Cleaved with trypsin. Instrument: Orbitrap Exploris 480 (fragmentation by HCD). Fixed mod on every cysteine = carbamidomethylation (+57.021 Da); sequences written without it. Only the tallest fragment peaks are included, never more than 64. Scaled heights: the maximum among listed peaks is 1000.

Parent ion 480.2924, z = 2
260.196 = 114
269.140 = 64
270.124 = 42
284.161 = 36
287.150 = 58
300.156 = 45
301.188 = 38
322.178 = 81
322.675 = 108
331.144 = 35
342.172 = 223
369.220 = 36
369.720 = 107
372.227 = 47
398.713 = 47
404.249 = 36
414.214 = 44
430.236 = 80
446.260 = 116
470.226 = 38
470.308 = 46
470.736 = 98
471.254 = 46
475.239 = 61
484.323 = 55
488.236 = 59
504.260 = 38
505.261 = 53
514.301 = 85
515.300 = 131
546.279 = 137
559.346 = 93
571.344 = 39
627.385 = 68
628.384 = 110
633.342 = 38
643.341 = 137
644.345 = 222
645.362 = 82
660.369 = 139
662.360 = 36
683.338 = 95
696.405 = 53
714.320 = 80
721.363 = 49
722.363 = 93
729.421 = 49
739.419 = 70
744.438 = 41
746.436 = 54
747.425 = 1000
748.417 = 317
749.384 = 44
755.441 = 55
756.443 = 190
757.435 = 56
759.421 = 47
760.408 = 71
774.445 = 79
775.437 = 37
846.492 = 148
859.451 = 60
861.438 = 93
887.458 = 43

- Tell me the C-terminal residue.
  Lysine (K)

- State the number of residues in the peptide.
  It has 9 residues.

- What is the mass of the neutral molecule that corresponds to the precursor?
  958.570 Da. Working: subtract the proton mass 1.00728 from the m/z, then multiply by 2.

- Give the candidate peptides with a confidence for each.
  LVSTLGELK
Probability: 99%

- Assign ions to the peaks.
  260.196	y2+
300.156	int. LGE
446.260	y4+
559.346	y5+
571.344	b6+
747.425	y7+
846.492	y8+

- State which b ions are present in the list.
  b6.

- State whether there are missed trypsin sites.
  Count: 0.

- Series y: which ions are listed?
  y2, y4, y5, y7 and y8.